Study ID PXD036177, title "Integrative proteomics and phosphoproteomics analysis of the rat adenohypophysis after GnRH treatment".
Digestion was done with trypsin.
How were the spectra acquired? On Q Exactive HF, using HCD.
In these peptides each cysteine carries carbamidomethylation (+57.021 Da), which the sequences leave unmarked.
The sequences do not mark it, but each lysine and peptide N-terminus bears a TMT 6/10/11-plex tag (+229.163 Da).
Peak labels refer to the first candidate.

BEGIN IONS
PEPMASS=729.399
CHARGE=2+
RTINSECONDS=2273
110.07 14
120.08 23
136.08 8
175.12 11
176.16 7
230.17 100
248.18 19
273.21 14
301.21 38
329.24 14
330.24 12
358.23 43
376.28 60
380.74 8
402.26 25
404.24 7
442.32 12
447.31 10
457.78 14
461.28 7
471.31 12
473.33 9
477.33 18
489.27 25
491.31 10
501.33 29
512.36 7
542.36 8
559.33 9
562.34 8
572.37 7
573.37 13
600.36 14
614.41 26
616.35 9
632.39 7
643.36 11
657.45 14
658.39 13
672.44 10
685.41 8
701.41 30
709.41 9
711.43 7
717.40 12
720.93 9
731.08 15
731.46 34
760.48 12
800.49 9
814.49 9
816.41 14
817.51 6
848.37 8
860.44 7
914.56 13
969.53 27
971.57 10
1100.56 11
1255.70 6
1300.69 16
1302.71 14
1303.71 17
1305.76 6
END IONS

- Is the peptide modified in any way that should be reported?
  None to report.

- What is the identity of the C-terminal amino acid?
  Lysine (K).

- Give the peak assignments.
  120.08 is immonium F, 136.08 is immonium Y, 230.17 is intact tag, 330.24 is a1, 358.23 is b1, 376.28 is y1, 461.28 is a2, 489.27 is b2, 562.34 is y3, 709.41 is y4, 969.53 is y6, 1100.56 is y7

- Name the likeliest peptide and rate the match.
  QMPYFGEK (99%)